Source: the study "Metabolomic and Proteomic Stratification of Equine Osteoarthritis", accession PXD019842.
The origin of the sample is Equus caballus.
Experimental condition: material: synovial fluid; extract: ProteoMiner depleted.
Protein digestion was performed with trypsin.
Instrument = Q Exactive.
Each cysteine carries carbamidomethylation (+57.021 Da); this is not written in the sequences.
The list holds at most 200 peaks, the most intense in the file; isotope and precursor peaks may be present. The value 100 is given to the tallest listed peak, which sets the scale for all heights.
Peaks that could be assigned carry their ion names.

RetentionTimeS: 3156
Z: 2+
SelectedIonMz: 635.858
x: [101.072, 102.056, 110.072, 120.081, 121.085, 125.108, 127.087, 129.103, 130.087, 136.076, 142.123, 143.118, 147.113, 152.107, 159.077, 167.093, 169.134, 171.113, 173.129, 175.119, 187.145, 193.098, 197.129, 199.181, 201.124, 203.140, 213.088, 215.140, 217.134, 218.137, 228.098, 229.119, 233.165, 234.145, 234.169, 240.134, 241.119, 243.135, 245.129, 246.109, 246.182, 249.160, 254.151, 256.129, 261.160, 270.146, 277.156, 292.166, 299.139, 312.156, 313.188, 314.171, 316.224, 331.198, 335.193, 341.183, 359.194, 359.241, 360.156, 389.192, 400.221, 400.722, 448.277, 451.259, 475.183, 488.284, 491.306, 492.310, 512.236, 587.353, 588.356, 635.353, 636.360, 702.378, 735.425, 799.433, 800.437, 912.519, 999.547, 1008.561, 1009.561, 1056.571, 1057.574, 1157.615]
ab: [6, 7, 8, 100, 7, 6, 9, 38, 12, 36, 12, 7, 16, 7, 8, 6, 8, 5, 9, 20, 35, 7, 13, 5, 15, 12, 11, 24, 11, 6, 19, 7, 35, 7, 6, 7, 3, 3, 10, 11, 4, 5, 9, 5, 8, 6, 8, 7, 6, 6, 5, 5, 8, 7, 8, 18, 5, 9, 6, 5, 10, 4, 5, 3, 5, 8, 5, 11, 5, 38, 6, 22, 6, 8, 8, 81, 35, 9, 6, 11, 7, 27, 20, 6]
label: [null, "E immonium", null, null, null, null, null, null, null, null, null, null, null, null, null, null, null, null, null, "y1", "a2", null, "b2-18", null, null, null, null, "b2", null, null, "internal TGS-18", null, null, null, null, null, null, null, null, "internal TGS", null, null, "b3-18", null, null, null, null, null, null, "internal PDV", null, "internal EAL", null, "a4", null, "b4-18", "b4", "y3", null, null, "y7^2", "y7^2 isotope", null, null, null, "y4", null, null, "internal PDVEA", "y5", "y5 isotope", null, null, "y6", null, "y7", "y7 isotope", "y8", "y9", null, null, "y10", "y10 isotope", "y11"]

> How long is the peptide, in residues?
It contains 12 residues.

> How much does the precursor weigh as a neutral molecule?
1269.701 Da; that is (m/z − 1.00728) times 2.

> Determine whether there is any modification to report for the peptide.
Modifications to report: none.

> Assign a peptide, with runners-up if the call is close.
1) LTGSLPDVEALR (firm)
Likely co-fragmented peptide: FLSSVSTVLTSK, 2+, precursor 634.86. Ions: y1 147.113; y2 234.145; b2 261.160; y3 335.193; y4 448.277; y7 735.425; y10 1008.561